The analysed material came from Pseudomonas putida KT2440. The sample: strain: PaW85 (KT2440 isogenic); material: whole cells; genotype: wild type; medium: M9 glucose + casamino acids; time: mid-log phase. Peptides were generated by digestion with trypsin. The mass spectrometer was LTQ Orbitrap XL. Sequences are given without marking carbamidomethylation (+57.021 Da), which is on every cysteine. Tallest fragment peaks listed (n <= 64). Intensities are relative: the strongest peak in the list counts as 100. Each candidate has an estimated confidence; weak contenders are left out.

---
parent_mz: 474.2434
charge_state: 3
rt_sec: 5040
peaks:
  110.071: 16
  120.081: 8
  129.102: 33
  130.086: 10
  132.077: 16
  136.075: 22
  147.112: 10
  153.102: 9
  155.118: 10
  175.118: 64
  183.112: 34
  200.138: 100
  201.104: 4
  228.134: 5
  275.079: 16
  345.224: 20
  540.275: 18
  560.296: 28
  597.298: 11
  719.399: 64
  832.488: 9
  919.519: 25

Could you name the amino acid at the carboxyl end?
It is arginine (R).

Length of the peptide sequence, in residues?
Its length is 12 residues.

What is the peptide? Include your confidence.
{"NINCSISESLKR": 0.99}

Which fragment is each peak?
- 175.118: y1
- 719.399: y6
- 832.488: y7
- 919.519: y8
- 540.275: y9++
- 597.298: y10++
- 228.134: b2
- 200.138: a2
- 275.079: NC internal

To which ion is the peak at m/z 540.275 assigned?
The signal at m/z 540.275 corresponds to y9++, namely the last 9 residues (CSISESLKR), charge 2+.

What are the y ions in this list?
y1, y6, y7, y8, y9 and y10.

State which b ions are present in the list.
b2.